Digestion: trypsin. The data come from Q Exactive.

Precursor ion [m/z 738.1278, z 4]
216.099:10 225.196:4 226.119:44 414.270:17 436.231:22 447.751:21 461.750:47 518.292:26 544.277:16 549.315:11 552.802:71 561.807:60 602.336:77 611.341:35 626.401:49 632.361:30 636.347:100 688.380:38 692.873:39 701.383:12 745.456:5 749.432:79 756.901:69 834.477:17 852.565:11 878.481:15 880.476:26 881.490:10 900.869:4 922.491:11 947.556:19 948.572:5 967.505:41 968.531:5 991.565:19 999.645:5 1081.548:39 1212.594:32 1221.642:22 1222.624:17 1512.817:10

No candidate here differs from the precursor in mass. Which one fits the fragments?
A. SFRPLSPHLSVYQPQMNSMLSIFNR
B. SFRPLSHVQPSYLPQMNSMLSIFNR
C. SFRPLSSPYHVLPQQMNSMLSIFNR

Candidate A, SFRPLSPHLSVYQPQMNSMLSIFNR.

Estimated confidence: secure, 99%
Labelled peaks: 226.12 [internal-QP]; 436.23 [y3]; 461.75 [b8++]; 518.29 [b9++]; 549.32 [y4]; 552.80 [b10-H2O++]; 561.81 [b10++]; 602.34 [b11-H2O++]; 611.34 [b11++]; 636.35 [y5]; 688.38 [b6]; 692.87 [b12++]; 749.43 [y6]; 756.90 [b13++]; 880.48 [y7]; 922.49 [b8]; 967.51 [y8]; 1081.55 [y9]; 1212.59 [y10]; 1222.62 [y21-H2O++]